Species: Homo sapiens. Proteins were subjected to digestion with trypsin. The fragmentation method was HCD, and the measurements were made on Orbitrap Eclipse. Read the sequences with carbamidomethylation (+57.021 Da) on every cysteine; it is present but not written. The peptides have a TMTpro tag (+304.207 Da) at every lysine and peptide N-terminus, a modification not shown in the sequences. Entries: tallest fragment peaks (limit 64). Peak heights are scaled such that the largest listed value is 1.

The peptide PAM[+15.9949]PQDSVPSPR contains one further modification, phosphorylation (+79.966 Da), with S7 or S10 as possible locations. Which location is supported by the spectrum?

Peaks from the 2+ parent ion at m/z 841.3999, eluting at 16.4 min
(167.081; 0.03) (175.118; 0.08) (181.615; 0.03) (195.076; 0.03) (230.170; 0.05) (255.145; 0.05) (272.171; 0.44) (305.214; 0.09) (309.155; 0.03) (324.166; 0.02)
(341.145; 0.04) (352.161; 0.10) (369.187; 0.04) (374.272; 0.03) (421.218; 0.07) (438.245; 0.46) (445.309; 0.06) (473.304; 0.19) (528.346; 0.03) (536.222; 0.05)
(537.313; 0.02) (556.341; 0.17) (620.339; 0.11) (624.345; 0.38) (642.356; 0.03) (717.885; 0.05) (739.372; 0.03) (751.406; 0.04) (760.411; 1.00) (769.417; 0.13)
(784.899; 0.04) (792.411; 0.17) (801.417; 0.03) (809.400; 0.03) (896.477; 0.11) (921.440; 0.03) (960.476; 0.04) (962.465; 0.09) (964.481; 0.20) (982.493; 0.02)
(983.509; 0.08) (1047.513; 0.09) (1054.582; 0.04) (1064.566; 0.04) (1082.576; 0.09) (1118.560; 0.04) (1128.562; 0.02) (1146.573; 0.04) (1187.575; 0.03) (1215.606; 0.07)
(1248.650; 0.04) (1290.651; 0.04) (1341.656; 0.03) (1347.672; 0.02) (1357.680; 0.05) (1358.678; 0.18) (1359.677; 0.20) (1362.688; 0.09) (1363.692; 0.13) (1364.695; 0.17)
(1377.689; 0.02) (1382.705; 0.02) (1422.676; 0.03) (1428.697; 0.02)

A modification at S10 accounts for y4 at 536.222, b7 at 1047.513 and b8 at 1146.573, whereas one at S7 does not. The peptide is PAM[+15.9949]PQDSVPS[+79.9663]PR; the site is S10.

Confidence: 99%
Peak assignments: y1 175.118 | y2-NH3 255.145 | y2 272.171 | whole tag 305.214 | PQD internal 341.145 | a1 374.272 | y4-H3PO4 438.245 | a2 445.309 | b2 473.304 | y4 536.222 | y5-H3PO4 537.313 | b3-CH4SO 556.341 | b3 620.339 | y6-H3PO4 624.345 | y7-H3PO4 739.372 | prec-H3PO4++ 792.411 | prec-CH4SO++ 809.400 | b6-CH4SO 896.477 | b6 960.476 | y9-H3PO4 964.481 | b7-CH4SO 983.509 | b7 1047.513 | b8-CH4SO 1082.576 | b8-H2O 1128.562 | b8 1146.573